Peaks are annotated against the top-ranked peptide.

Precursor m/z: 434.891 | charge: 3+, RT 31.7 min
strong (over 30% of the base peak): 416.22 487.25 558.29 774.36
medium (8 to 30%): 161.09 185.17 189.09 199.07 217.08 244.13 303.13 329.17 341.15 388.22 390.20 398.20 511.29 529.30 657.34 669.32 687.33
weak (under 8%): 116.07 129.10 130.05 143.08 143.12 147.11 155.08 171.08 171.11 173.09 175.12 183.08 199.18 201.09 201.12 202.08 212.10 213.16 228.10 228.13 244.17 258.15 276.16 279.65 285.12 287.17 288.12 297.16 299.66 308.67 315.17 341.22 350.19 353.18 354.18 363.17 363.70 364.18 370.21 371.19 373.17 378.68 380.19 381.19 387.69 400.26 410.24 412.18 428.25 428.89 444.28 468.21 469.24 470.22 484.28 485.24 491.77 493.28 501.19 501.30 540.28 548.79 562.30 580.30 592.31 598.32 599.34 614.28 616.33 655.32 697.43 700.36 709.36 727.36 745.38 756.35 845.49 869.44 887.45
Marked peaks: y1+ +K = 147.11 | y2+ +E = 276.16 | y3+ +N = 390.20 | y4+ +P = 487.25 | y4++ = 244.13 | y5+ +A = 558.29 | y5++ = 279.65 | y6+ +E = 687.33 | y7+ +S = 774.36 | y7++ = 387.69 | y8+ +L = 887.45 | b2+ +TS = 189.09 | b4+ +GG = 303.13 | b5+ +L = 416.22 | b6+ +L = 529.30 | b7+ +S = 616.33 | b8+ +E = 745.38 | y1-H2O+ = 129.10 | y2-H2O+ = 258.15 | y3-NH3+ = 373.17 | y4-H2O+ = 469.24 | y4-NH3+ = 470.22 | y5-H2O+ = 540.28 | y6-H2O+ = 669.32 | y7-H2O+ = 756.35 | y7-H2O++ = 378.68 | y8-H2O+ = 869.44 | y9-H2O++ = 491.77 | y11-H2O++ = 548.79 | y12-H2O++ = 592.31 | b2-H2O+ = 171.08 | b3-H2O+ = 228.10 | b4-H2O+ = 285.12 | b5-H2O+ = 398.20 | b6-H2O+ = 511.29 | b7-H2O+ = 598.32 | b8-H2O+ = 727.36 | a2+ = 161.09 | a5+ = 388.22 | a6+ = 501.30 | p-H2O+++ = 428.89 | internal GL-CO = 143.12 | internal GL = 171.11 | internal EA-CO = 173.09 | internal EA-H2O = 183.08 | internal SE-H2O = 199.07 | internal EA = 201.09 | internal LS = 201.12 | internal SGG = 202.08 | internal PN = 212.10 | internal SE = 217.08 | internal GGL = 228.13 | internal SEA = 288.12 | internal SGGL = 315.17 | internal PNE = 341.15 | internal GGLL = 341.22 | internal EAPN = 412.18
Peptide call: TSGGLLSEAPNEK, 99%
Modifications: none
Elemental formula: C54H91N15O22
Matched intensity: 80%
Backbone bonds with an ion: 10 of 12
Protein: Ribosome biogenesis protein NOP53 (NOP53, Q9NZM5)
Residues: 73-85
Species: Homo sapiens
Neutral mass: 1301.651 Da
Order not shown by the fragments: T1-S2

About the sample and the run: The biological material was derived from Homo sapiens. Proteins were proteolysed with trypsin. Spectra were acquired by HCD fragmentation.